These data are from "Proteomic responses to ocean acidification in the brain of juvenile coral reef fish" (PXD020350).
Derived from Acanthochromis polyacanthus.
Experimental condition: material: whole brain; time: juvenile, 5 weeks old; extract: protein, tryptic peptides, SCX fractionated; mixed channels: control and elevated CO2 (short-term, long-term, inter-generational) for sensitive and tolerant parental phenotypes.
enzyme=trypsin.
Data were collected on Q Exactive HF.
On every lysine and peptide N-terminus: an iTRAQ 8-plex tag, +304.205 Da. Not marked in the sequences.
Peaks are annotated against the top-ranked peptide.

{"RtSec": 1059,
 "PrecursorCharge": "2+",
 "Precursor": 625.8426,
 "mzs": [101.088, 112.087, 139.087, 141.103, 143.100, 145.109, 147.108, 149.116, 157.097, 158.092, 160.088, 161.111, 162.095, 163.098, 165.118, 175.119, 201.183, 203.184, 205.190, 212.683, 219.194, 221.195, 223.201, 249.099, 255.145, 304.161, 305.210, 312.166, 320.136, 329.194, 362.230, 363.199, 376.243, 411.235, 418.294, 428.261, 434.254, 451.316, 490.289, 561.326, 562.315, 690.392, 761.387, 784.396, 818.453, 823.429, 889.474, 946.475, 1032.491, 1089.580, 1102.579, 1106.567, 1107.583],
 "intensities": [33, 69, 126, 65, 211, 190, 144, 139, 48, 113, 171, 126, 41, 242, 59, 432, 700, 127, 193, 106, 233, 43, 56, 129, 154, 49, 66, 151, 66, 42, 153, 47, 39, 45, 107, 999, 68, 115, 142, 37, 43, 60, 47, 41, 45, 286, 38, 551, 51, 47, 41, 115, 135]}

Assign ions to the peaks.
112.087 -> immonium R-NH3, 158.092 -> y1-NH3, 175.119 -> y1, 255.145 -> y2-NH3, 305.210 -> tag ion, 312.166 -> y3-NH3, 329.194 -> y3, 362.230 -> b1, 411.235 -> y4-NH3, 428.261 -> y4, 490.289 -> b2, 561.326 -> b3, 690.392 -> b4-H2O, 761.387 -> y7, 823.429 -> b5

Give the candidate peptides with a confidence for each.
GQAFDVGPR (high)

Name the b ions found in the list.
b1, b2, b3 and b5.